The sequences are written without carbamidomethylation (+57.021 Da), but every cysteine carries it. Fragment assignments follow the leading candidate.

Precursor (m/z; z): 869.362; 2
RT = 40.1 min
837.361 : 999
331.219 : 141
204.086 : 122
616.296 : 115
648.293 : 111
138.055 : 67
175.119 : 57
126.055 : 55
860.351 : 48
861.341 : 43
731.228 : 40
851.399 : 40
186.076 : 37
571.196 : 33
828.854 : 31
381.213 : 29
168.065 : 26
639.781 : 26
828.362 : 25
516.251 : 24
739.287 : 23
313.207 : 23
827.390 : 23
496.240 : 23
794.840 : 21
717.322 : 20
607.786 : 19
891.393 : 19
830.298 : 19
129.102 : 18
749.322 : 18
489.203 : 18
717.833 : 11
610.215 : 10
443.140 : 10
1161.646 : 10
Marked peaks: y1 +R (175.119), y2 +R (331.219), y10²⁺ (648.293), y12²⁺ +SD (749.322), b4 (443.140), b5 +Q (571.196), b6 +C (731.228), b7 +V (830.298), y2-H2O (313.207), y4-NH3 (516.251), y7-NH3 (891.393), y10-CH4SO²⁺ (616.296), y10-NH3²⁺ (639.781), y12-CH4SO²⁺ (717.322), p-CH4SO²⁺ (837.361), p-H2O²⁺ (860.351)
Sequences that fit:
  [-17.0265]-QESDQCVM[+15.9949]EVSDRR | confident
Modifications: cyclisation to pyroglutamate on the N-terminus and oxidation on M8; Calculated monoisotopic mass: 1736.7094 Da; Intensity explained: 72%; Bond coverage: 7 of 13; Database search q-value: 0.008; Protein's organism: Homo sapiens; Residues whose order the peaks leave open: Q1-E2, S3-D4, M8-D12

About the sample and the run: Cleaved with trypsin.